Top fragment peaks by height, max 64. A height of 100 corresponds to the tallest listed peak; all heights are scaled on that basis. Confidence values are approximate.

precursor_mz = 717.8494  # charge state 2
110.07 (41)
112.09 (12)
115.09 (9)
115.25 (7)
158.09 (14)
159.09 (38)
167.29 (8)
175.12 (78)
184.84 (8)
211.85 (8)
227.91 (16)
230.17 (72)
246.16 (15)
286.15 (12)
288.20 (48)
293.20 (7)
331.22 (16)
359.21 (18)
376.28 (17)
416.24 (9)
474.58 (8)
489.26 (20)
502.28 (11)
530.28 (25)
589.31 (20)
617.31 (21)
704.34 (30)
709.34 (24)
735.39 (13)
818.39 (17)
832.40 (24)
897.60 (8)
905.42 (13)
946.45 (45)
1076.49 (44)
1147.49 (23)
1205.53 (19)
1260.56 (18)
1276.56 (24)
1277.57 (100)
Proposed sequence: (+229.16)-EGNSSQNWQR, probability 99%
Mods: a TMT 6/10/11-plex tag on the N-terminus
Molecular formula: C56[13C]4H92N19[15N]O21
Matched intensity: 60%
Bond coverage: 8 of 9
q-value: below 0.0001
From protein: Glucocorticoid receptor (NR3C1, P04150)
Neutral mass: 1433.684 Da
Stretches of unproven order: W8-Q9
Interpreted peaks: R-NH3 immonium at 112.09, y(1)-NH3+ at 158.09, W immonium at 159.09, y(1)+ at 175.12, cleaved tag at 230.17, y(2)-NH3+ at 286.15, a(1)+ at 331.22, b(1)+ at 359.21, b(2)+ at 416.24, y(3)+ at 489.26, a(3)+ at 502.28, b(3)+ at 530.28, a(4)+ at 589.31, b(4)+ at 617.31, b(5)+ at 704.34, prec-NH3++ at 709.34, y(6)+ at 818.39, b(6)+ at 832.40, y(7)+ at 905.42, b(7)+ at 946.45, y(9)+ at 1076.49, b(9)+ at 1260.56

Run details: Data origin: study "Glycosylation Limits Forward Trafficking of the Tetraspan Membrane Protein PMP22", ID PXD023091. Taxon: Homo sapiens. The digest was prepared with trypsin. Acquired with HCD fragmentation.